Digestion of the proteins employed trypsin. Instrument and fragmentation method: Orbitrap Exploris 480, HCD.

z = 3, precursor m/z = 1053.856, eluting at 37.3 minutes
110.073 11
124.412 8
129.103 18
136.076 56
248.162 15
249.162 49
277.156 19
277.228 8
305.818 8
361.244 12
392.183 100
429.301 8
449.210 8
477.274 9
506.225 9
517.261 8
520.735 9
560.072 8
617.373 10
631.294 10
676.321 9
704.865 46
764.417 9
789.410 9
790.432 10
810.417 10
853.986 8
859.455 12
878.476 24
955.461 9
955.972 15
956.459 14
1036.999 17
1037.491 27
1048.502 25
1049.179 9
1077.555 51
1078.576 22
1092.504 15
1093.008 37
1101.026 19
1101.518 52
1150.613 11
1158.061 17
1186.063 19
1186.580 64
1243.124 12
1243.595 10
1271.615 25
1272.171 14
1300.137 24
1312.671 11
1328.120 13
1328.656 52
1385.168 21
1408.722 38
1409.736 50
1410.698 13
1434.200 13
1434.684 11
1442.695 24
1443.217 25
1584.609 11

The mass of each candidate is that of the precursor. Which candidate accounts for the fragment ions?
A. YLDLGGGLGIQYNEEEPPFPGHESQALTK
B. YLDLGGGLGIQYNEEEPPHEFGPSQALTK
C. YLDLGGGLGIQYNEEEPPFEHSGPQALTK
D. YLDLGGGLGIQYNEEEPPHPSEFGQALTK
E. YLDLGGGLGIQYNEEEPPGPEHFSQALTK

The answer is D. Series b and y, matched ions: 13 for A, 14 for B, 13 for C, 16 for D and 13 for E.

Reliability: 99%
Fragment assignments:
b3	392.183
imm. Y	136.076
y10	1077.555
y13 iso1	1409.736
a2	249.162
y13++	704.865
y13	1408.722
y19-NH3++ iso1	1093.008
y21++	1186.063
b2	277.156
y19++	1101.026
y1-H2O	129.103
y18++	1036.999
y19-NH3++	1092.504
y2	248.162
y25++	1328.120
y3	361.244
imm. H	110.073
y6	617.373
y7	764.417
b7	676.321
y17++	955.461
b8	789.410